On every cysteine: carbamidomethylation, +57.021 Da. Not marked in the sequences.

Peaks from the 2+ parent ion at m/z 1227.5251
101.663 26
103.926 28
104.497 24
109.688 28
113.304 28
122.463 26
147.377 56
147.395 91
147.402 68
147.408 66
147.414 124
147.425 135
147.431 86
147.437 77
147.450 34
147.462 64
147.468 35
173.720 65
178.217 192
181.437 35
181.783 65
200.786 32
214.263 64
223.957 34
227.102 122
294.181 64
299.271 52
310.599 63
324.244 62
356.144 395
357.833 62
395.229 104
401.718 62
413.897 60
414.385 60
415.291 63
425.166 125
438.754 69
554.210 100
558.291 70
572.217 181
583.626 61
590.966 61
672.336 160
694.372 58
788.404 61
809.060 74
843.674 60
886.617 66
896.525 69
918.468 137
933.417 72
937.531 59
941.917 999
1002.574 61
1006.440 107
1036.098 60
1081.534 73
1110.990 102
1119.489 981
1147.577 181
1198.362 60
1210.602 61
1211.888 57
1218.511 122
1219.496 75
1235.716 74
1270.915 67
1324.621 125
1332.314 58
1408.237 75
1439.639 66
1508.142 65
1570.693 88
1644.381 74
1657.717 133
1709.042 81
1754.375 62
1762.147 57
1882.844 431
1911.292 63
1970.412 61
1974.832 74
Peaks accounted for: 294.181 = y2, 395.229 = y3, 558.291 = y4, 672.336 = y5, 918.468 = y7, 1081.534 = y8, 1324.621 = y10, 1439.639 = y11, 1570.693 = y12, 1657.717 = y13, 1882.844 = y16, 941.917 = y16^2, 1006.440 = y17^2, 1119.489 = y19^2, 572.217 = b5, 425.166 = b4-H2O, 554.210 = b5-H2O, 1218.511 = precursor-H2O^2, 227.102 = int. PE, 356.144 = int. PEE
Sequence: ESPEEPGASMDENYFVNYTFK (99%)
Modifications: none; Theoretical neutral mass: 2453.0369 Da; Mass error: -0.5 ppm; Intensity explained: 52%; Neutral mass: 2453.036 Da; Residues whose order the peaks leave open: E1-S2, P3-E4, P6-A8, E12-N13, F15-V16, F20-K21

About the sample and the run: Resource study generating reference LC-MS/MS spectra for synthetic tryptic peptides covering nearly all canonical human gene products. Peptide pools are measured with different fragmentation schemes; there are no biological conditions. Experimental condition: run type: standard. Fragmentation = HCD. Sample: chemically synthesised peptides.